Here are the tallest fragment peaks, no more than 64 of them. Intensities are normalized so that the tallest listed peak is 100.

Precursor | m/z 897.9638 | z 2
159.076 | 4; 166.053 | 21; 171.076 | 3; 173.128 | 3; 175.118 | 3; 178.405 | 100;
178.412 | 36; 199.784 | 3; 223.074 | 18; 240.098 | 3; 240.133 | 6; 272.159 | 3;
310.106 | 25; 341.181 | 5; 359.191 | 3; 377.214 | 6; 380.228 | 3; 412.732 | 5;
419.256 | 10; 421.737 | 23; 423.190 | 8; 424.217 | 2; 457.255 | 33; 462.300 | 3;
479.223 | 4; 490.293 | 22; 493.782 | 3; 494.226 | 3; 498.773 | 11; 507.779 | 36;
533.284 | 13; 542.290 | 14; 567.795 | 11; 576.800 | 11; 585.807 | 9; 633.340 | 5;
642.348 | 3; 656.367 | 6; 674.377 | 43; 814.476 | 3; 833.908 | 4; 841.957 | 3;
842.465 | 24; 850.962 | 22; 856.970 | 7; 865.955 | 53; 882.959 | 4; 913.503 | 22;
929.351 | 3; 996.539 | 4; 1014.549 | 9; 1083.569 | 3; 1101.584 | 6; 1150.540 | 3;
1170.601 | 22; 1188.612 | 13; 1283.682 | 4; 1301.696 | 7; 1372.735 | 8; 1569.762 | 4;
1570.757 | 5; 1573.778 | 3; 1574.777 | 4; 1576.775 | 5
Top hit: (tmtpro)-NAPSPAATSSIAISGM(ox) [confident, 99%]
Modifications: a TMTpro tag on the N-terminus and oxidation on M16; Formula: C69[13C]7H128N18[15N]2O27S; Monoisotopic mass: 1793.9154 Da; Mass error: -1.3 ppm; Bonds covered: 13 of 15; Source protein: L-2-hydroxyglutarate dehydrogenase, mitochondrial (L2HGDH, Q9H9P8); Location: 437-452; Organism: Homo sapiens; Observed mass: 1793.913 Da
Identified fragments:
- 166.053: y1+
- 223.074: y2+
- 310.106: y3+
- 423.190: y4+
- 494.226: y5+
- 419.256: b1+
- 490.293: b2+
- 674.377: b4+
- 842.465: b6+
- 913.503: b7+
- 1014.549: b8+
- 1101.584: b9+
- 1188.612: b10+
- 1301.696: b11+
- 1372.735: b12+
- 159.076: y2-CH4SO+
- 359.191: y4-CH4SO+
- 656.367: b4-H2O+
- 996.539: b8-H2O+
- 1083.569: b9-H2O+
- 1170.601: b10-H2O+
- 1283.682: b11-H2O+
- 462.300: a2+
- 814.476: a6+
- 240.133: internal PAA
- 272.159: internal SIA
- 341.181: internal PAAT
- 424.217: internal PSPAA

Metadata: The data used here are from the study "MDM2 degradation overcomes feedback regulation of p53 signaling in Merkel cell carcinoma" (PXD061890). Biological source: Homo sapiens. For digestion, trypsin was used. Tandem mass spectra were obtained on Orbitrap Fusion Lumos by means of HCD fragmentation.